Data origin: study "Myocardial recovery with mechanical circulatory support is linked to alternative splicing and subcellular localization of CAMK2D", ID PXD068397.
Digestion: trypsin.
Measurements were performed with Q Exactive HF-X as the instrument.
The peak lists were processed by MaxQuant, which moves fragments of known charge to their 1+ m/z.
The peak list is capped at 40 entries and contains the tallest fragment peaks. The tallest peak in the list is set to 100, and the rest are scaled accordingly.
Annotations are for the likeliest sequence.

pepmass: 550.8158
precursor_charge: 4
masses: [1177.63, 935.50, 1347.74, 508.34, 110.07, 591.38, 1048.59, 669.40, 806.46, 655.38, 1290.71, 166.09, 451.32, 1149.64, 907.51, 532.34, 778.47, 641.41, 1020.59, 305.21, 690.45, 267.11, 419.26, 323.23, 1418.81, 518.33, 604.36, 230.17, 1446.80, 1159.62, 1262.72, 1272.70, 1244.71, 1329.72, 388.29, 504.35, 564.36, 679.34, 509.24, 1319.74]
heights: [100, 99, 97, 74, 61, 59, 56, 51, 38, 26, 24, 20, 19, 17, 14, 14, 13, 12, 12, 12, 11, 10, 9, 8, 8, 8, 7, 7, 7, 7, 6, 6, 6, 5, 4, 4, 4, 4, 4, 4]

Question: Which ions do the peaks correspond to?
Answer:
- 451.32: y1
- 508.34: y2
- 655.38: y3
- 419.26: b1
- 532.34: b2
- 669.40: b3
- 806.46: b4
- 935.50: b5
- 1048.59: b6
- 1177.63: b7
- 1290.71: b8
- 1347.74: b9
- 1446.80: b10
- 591.38: y3-CH4SO
- 690.45: y4-CH4SO
- 1159.62: b7-H2O
- 1272.70: b8-H2O
- 1329.72: b9-H2O
- 504.35: a2
- 641.41: a3
- 778.47: a4
- 907.51: a5
- 1020.59: a6
- 1149.64: a7
- 1262.72: a8
- 1319.74: a9
- 1418.81: a10
- 267.11: int HE
- 509.24: int HELE
- 110.07: H immonium
- 305.21: intact tag

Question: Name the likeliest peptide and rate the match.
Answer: (tmtpro)-NLHHELELGVVM(ox)GK(tmtpro) - 99%

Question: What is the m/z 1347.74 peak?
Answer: The peak at m/z 1347.74 is the ion b9, which here means the first 9 residues (NLHHELELG), charge 1+.

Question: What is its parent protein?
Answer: Oxaloacetate tautomerase FAHD1, mitochondrial (FAHD1, Q6P587), residues 64 to 77.

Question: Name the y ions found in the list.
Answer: y1, y2 and y3.